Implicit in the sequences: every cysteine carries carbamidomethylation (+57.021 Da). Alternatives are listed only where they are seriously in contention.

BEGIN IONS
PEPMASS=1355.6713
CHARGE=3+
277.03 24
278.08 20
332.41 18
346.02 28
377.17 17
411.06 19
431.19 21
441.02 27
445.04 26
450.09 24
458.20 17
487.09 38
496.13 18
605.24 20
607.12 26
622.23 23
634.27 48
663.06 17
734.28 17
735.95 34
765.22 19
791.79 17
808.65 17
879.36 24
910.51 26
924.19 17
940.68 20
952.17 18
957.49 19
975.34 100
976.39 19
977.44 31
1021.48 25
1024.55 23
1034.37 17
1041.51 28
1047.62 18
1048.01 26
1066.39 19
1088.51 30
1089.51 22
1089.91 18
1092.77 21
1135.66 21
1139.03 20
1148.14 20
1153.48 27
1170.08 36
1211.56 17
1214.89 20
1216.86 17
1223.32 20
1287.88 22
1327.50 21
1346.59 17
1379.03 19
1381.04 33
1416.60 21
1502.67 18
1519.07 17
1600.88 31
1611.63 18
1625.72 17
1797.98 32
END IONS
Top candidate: QVEFYNPAFDVTPAELITGIM(+15.99)TEHGTVLPGELEQFR (low, 60%) or none of these (low, 40%)
Explained peaks: y6++ (411.06), y3 (450.09), b4-NH3 (487.09), y26+++ (952.17), y8 (975.34), y8 iso1 (976.39), y19++ (1066.39), y9 (1088.51), y9 iso1 (1089.51), y21-H2O++ (1170.08), b10 (1211.56), y24++ or y12-H2O (1327.50), y14 (1611.63)

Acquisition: Sample: Trichodesmium erythraeum IMS101. The proteins were cleaved with trypsin. The instrument used was Orbitrap Fusion. Expect fragment mass errors of up to 0.5 m/z.